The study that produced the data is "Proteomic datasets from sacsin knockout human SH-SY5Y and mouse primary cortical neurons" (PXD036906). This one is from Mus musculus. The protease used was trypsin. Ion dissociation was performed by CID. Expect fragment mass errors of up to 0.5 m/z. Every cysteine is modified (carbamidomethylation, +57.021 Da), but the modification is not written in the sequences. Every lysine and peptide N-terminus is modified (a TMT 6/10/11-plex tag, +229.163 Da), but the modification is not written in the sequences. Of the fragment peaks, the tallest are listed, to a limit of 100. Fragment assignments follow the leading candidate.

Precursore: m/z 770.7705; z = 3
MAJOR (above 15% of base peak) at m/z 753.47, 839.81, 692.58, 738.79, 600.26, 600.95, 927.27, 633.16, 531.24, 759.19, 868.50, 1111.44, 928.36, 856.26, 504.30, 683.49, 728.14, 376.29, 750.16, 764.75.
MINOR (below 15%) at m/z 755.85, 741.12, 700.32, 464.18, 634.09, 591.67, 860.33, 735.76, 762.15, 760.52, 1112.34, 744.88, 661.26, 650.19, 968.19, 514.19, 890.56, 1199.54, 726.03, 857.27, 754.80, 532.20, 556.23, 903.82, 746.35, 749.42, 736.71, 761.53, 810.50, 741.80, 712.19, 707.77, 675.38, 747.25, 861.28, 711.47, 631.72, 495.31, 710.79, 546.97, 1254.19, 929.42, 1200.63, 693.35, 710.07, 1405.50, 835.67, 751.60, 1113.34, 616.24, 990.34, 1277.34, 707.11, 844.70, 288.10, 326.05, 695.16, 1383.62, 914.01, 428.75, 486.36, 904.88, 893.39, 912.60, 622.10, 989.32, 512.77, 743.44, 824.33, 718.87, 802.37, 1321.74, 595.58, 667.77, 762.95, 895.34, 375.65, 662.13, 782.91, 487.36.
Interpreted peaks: 376.29 = y1 +K; 504.30 = y2 +Q; 633.16 = y3 +E; 746.35 = y4 +L; 860.33 = y5 +N; 989.32 = y6 +E; 1199.54 = y8 +PL; 600.26 = y8++; 1383.62 = y10 +PS; 692.58 = y10++; 890.56 = y14++; 531.24 = b3 +STL; 741.12 = b5 +PI; 856.26 = b6 +D; 927.27 = b7 +A; 464.18 = b7++; 1111.44 = b9 +PS; 1321.74 = b11 +PL; 661.26 = b11++; 726.03 = b12++ +E; 839.81 = b14++ +NL; 903.82 = b15++ +E; 968.19 = b16++ +Q; 728.14 = y11++ or y4-H2O; 764.75 = prec-H2O+++; 532.20 = b3 isotope; 634.09 = y3 isotope; 857.27 = b6 isotope; 861.28 = y5 isotope; 928.36 = b7 isotope; 1112.34 = b9 isotope; 1200.63 = y8 isotope
Sequences that fit: {"STLPIDAPSPLENLEQK": "very strong"}
Theoretical neutral mass: 2309.2884 Da
Precursor mass error: +0.5 ppm
Backbone bonds with an ion: 11 of 16
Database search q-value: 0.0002
Protein match: Microtubule-associated protein 4 (Map4, P27546)
Protein positions: 609-625
Precursor neutral mass: 2309.290 Da
Peptide ends: one end was not made by the enzyme